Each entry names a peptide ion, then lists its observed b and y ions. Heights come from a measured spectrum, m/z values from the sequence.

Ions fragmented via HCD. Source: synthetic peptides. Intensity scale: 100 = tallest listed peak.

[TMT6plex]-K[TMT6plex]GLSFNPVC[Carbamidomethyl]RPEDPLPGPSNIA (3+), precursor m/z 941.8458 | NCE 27
{203.139, 2} <y2>, {496.321, 2} <b5^2>, {501.267, 6} <y5>, {553.342, 10} <b6^2>, {558.288, 2} <y6>,
{601.869, 2} <b7^2>, {651.403, 6} <b8^2>, {655.341, 59} <y7>, {731.418, 1} <b9^2>, {809.469, 7} <b10^2>,
{865.478, 15} <y9>, {922.516, 6} <b12^2>, {980.030, 46} <b13^2>, {991.634, 1} <b5>, {1028.556, 3} <b14^2>,
{1085.098, 100} <b15^2>, {1105.677, 3} <b6>, {1133.625, 2} <b16^2>, {1162.135, 14} <b17^2>, {1254.178, 3} <b19^2>,
{1311.199, 7} <b20^2>

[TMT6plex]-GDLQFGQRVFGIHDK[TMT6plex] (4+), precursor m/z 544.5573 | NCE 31
{314.684, 87} <y3^2>, {376.276, 80} <y1>, {402.219, 13} <b2>, {491.303, 80} <y2>, {515.303, 7} <b3>,
{562.309, 13} <b13^3>, {592.004, 7} <y13^3>, {600.651, 13} <b14^3>, {628.362, 20} <y3>, {643.361, 20} <b4>,
{693.396, 13} <y10^2>, {717.888, 67} <b11^2>, {766.930, 13} <y11^2>, {774.430, 100} <b12^2>

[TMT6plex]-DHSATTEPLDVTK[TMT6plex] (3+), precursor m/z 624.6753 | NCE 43
{241.632, 33} <b2^2>, {285.148, 63} <b3^2>, {320.666, 30} <b4^2>, {345.197, 43} <b1>, {371.190, 14} <b5^2>,
{376.276, 59} <y1>, {421.714, 3} <b6^2>, {451.281, 2} <y6^2>, {477.323, 100} <y2>, {482.256, 52} <b2>,
{486.235, 3} <b7^2>, {569.288, 36} <b3>, {576.392, 48} <y3>, {640.325, 32} <b4>, {691.419, 56} <y4>,
{698.351, 2} <b11^2>, {741.373, 13} <b5>, {804.503, 15} <y5>, {842.421, 6} <b6>, {901.556, 16} <y6>,
{971.463, 8} <b7>

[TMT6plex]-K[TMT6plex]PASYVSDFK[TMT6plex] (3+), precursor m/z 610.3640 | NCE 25
{294.218, 33} <b1^2>, {376.276, 24} <y1>, {378.263, 10} <b3^2>, {421.779, 16} <b4^2>, {503.310, 41} <b5^2>,
{523.344, 63} <y2>, {552.845, 88} <b6^2>, {587.428, 16} <b1>, {596.361, 31} <b7^2>, {621.832, 16} <y9^2>,
{638.371, 16} <y3>, {653.874, 100} <b8^2>, {725.403, 61} <y4>, {727.408, 12} <b9^2>, {824.472, 14} <y5>,
{987.535, 8} <y6>, {1005.613, 6} <b5>, {1074.567, 6} <y7>, {1242.657, 14} <y9>

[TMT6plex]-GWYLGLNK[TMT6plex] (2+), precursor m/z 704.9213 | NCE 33
{287.192, 65} <b1>, {376.276, 53} <y1>, {473.271, 77} <b2>, {490.319, 53} <y2>, {603.403, 20} <y3>,
{636.334, 76} <b3>, {660.424, 100} <y4>, {749.418, 50} <b4>, {773.508, 48} <y5>, {806.440, 21} <b5>,
{919.524, 18} <b6>, {936.572, 33} <y6>, {1033.567, 11} <b7>, {1122.651, 10} <y7>

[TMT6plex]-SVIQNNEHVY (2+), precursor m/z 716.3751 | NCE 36
{182.081, 3} <y1>, {281.150, 2} <y2>, {317.202, 9} <b1>, {416.271, 28} <b2>, {418.208, 6} <y3>,
{529.355, 47} <b3>, {576.304, 29} <b8^2>, {625.838, 4} <b9^2>, {657.413, 40} <b4>, {771.456, 28} <b5>,
{885.499, 38} <b6>, {1014.542, 100} <b7>

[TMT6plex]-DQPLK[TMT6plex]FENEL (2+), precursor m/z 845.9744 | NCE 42
{132.102, 1} <y1>, {345.197, 100} <b1>, {473.256, 60} <b2>, {520.829, 21} <b5^2>, {570.308, 21} <b3>,
{594.363, 9} <b6^2>, {658.884, 10} <b7^2>, {683.393, 23} <b4>, {715.906, 11} <b8^2>, {780.427, 4} <b9^2>,
{1008.556, 9} <y6>, {1121.640, 1} <y7>, {1218.693, 9} <y8>, {1346.752, 2} <y9>

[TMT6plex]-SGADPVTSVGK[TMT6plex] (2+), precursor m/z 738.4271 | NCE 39
{317.202, 7} <b1>, {374.224, 6} <b2>, {376.276, 8} <y1>, {433.297, 23} <y2>, {445.261, 11} <b3>,
{532.366, 9} <y3>, {560.288, 100} <b4>, {619.398, 11} <y4>, {657.341, 4} <b5>, {720.445, 13} <y5>,
{756.409, 5} <b6>, {819.514, 3} <y6>, {857.457, 3} <b7>, {916.567, 52} <y7>, {1031.593, 2} <y8>,
{1159.652, 2} <y10>

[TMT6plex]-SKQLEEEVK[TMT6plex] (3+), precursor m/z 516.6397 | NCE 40
{223.152, 5} <b2^2>, {238.176, 1} <y2^2>, {287.182, 8} <b3^2>, {343.724, 2} <b4^2>, {376.276, 87} <y1>,
{445.297, 100} <b2>, {475.344, 51} <y2>, {573.356, 76} <b3>, {604.387, 28} <y3>, {686.440, 9} <b4>,
{733.429, 32} <y4>, {815.482, 7} <b5>, {862.472, 18} <y5>, {944.525, 2} <b6>, {975.556, 2} <y6>,
{1073.568, 1} <b7>

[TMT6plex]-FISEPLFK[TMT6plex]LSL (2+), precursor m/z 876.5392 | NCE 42
{377.239, 100} <b1>, {490.323, 40} <b2>, {577.355, 34} <b3>, {689.476, 14} <y4>, {706.397, 42} <b4>,
{710.934, 15} <b8^2>, {767.476, 3} <b9^2>, {803.450, 11} <b5>, {810.992, 1} <b10^2>, {836.544, 14} <y5>,
{916.534, 13} <b6>, {949.628, 3} <y6>, {1046.681, 22} <y7>, {1063.603, 7} <b7>, {1175.724, 2} <y8>,
{1262.756, 5} <y9>, {1375.840, 1} <y10>

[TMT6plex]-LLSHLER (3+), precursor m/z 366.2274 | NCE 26
{175.119, 31} <y1>, {209.126, 1} <y3^2>, {277.656, 49} <y4^2>, {304.162, 34} <y2>, {321.172, 8} <y5^2>,
{340.718, 22} <b4^2>, {343.254, 39} <b1>, {377.714, 5} <y6^2>, {397.260, 3} <b5^2>, {417.246, 100} <y3>,
{456.338, 42} <b2>, {461.782, 4} <b6^2>, {543.370, 71} <b3>, {554.305, 20} <y4>, {641.337, 10} <y5>,
{680.429, 8} <b4>, {754.421, 5} <y6>

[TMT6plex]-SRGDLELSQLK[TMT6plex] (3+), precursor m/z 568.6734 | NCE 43
{237.155, 6} <b2^2>, {265.666, 2} <b3^2>, {317.202, 4} <b1>, {323.180, 100} <b4^2>, {376.276, 66} <y1>,
{379.722, 8} <b5^2>, {444.243, 47} <b6^2>, {473.303, 3} <b2>, {489.360, 39} <y2>, {500.785, 8} <b7^2>,
{544.301, 8} <b8^2>, {608.330, 4} <b9^2>, {617.418, 9} <y3>, {645.352, 16} <b4>, {704.450, 14} <y4>,
{758.436, 4} <b5>, {887.478, 13} <b6>, {1000.562, 2} <b7>, {1087.594, 2} <b8>, {1215.653, 1} <b9>